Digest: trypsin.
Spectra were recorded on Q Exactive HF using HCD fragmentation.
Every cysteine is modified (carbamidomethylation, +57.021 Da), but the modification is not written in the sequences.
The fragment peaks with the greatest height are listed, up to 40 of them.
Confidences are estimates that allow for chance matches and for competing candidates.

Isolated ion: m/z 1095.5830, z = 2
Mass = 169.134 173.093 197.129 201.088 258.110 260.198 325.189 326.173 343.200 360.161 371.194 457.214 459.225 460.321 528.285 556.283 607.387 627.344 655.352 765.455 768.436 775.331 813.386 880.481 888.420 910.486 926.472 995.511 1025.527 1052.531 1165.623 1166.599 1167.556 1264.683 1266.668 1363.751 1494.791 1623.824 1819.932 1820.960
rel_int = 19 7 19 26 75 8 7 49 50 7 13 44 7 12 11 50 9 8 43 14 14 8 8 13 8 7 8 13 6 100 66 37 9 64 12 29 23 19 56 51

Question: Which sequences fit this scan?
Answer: AEGIPVEMVVIGDDSAFTVLK [firm, 99%]

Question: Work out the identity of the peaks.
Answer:
260.198 y2
460.321 y4
607.387 y5
765.455 y7
880.481 y8
995.511 y9
1052.531 y10
1165.623 y11
1264.683 y12
1363.751 y13
1494.791 y14
1623.824 y15
910.486 y17(2+)
201.088 b2
258.110 b3
371.194 b4
926.472 b9
1025.527 b10
173.093 a2
343.200 a4
169.134 int(PV-CO)
197.129 int(PV)
326.173 int(PVE)
360.161 int(VEM)
457.214 int(PVEM)
556.283 int(PVEMV)
655.352 int(PVEMVV)

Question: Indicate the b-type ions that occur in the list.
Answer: b2, b3, b4, b9 and b10.

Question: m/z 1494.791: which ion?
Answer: m/z 1494.791 corresponds to y14, i.e. the last 14 residues (MVVIGDDSAFTVLK), charge 1+.

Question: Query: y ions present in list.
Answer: y2, y4, y5, y7, y8, y9, y10, y11, y12, y13, y14, y15 and y17.